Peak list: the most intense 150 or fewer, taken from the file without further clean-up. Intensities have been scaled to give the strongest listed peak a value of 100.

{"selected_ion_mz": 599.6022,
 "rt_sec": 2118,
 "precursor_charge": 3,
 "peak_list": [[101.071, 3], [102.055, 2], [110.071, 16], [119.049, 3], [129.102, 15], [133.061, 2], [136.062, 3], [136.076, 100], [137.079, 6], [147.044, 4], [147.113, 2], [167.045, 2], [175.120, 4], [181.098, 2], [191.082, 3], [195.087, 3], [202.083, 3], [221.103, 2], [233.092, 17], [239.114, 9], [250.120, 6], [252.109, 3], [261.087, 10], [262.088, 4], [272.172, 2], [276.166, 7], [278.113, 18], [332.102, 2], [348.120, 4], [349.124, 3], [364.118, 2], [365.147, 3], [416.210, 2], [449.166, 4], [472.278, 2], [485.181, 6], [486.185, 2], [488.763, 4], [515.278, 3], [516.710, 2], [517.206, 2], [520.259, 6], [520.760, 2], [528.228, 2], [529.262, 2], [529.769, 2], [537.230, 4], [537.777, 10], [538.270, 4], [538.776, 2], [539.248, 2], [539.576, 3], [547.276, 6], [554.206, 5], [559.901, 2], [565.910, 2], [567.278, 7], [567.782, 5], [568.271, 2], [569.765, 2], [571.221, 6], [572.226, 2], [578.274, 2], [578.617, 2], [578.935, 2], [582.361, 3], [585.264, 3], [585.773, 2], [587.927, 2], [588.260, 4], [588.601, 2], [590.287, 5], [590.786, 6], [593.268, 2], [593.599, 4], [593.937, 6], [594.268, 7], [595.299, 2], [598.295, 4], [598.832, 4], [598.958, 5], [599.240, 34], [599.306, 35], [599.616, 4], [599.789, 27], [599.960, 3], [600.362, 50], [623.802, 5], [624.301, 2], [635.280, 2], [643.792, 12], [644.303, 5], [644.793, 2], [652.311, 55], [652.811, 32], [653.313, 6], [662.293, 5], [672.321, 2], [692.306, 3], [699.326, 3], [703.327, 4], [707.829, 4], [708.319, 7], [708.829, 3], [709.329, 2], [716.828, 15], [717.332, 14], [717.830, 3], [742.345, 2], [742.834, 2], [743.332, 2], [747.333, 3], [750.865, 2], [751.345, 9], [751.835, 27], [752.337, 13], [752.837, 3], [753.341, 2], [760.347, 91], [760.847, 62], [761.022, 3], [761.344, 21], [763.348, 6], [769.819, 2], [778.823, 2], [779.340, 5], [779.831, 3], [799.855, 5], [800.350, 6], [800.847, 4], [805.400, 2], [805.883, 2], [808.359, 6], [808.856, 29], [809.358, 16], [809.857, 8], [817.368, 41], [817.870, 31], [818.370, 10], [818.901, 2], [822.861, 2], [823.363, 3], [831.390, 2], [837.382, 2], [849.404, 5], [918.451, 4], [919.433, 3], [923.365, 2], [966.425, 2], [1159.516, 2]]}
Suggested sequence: YNSEGGDRPQRPSYGN [0.98]
Precursor error: -1.5 ppm
Cleavage: one end was not made by the enzyme
Stretches of unproven order: G6-D7, P9-R11, P12-G15
Peak assignments: immonium Q = 101.071; immonium E = 102.055; y1+ = 133.061; immonium Y = 136.076; immonium Y 13C = 137.079; int. NS = 202.083; a2+ = 250.120; b2-NH3+ = 261.087; b2-NH3+ 13C = 262.088; b2+ = 278.113; b3-NH3+ = 348.120; b3+ = 365.147; y9-NH3++ = 529.262; y9-NH3++ 13C = 529.769; y5+ = 537.230; y9++ = 537.777; precursor-H2O+++ = 593.599; precursor-H2O+++ 13C = 593.937; precursor-H2O+++ 13C2 = 594.268; y11++ = 623.802; y11++ 13C = 624.301; y12-NH3++ = 643.792; y12++ = 652.311; y12++ 13C = 652.811; y12++ 13C2 = 653.313; y13-H2O++ = 707.829; y13-NH3++ = 708.319; y13++ = 716.828; y13++ 13C = 717.332; y13++ 13C2 = 717.830; y14-H2O++ = 751.345; y14-NH3++ = 751.835; y14-NH3++ 13C = 752.337; y14-NH3++ 13C2 = 752.837; y14-NH3++ 13C3 = 753.341; y14++ = 760.347; y14++ 13C = 760.847; y14++ 13C2 = 761.344; y15-H2O++ = 808.359; y15-NH3++ = 808.856; y15-NH3++ 13C = 809.358; y15-NH3++ 13C2 = 809.857; y15++ = 817.368; y15++ 13C = 817.870; y15++ 13C2 = 818.370; y8+ = 918.451

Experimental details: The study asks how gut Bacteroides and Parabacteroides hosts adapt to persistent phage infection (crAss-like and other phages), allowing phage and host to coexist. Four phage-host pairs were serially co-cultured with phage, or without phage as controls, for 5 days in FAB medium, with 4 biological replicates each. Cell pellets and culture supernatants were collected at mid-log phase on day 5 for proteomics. Pellets and lyophilized supernatants were lysed in SDS/TEAB, reduced with DTT, alkylated with IAA and trypsin-digested on S-Trap columns. 1D nanoLC-MS/MS ran on a 75 cm C18 column with a 140 min gradient on an Orbitrap Exploris 480, top-15 DDA. The protein sample was treated with trypsin for digestion. Note that the data were acquired on Orbitrap Exploris 480 with HCD fragmentation.